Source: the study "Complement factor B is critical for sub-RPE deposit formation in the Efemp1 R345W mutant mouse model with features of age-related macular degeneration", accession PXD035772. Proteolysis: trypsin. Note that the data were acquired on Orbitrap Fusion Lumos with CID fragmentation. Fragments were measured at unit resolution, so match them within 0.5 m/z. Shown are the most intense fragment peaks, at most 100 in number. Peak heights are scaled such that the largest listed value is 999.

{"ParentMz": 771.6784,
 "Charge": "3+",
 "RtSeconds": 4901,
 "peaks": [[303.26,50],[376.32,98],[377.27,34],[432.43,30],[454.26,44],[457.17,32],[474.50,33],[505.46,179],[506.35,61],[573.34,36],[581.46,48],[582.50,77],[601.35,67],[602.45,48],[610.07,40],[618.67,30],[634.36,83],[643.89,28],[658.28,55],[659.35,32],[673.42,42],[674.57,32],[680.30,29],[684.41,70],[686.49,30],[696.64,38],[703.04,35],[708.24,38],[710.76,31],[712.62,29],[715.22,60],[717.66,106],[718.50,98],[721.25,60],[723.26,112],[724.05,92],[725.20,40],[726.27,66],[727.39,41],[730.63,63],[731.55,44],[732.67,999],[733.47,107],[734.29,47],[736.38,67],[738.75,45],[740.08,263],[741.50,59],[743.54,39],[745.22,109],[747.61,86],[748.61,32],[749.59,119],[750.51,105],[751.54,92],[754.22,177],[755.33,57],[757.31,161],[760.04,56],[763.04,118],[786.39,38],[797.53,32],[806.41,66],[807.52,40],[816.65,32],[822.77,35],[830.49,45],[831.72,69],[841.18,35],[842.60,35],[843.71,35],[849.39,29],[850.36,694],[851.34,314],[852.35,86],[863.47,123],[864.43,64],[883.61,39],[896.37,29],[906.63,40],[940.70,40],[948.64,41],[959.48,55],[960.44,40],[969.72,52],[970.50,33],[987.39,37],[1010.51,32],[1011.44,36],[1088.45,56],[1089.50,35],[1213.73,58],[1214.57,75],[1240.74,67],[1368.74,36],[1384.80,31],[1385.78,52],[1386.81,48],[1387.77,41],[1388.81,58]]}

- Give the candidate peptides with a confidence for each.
  (tmt)-NDM(ox)DEPPSGDFGGDEEK(tmt) [0.99]

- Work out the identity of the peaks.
  y1 (376.32); y1 isotope (377.27); y2 (505.46); y2 isotope (506.35); y3 (634.36); b4 (721.25); y12++ (732.67); y4 (749.59); b12++ (754.22); y5 (806.41); y5 isotope (807.52); b5 (850.36); b5 isotope (851.34); y6 (863.47); y6 isotope (864.43); y7 (1010.51)

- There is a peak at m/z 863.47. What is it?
  Peak m/z 863.47 -> y6: the last 6 residues (GGDEEK), charge 1+.

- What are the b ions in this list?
  b4, b5 and b12.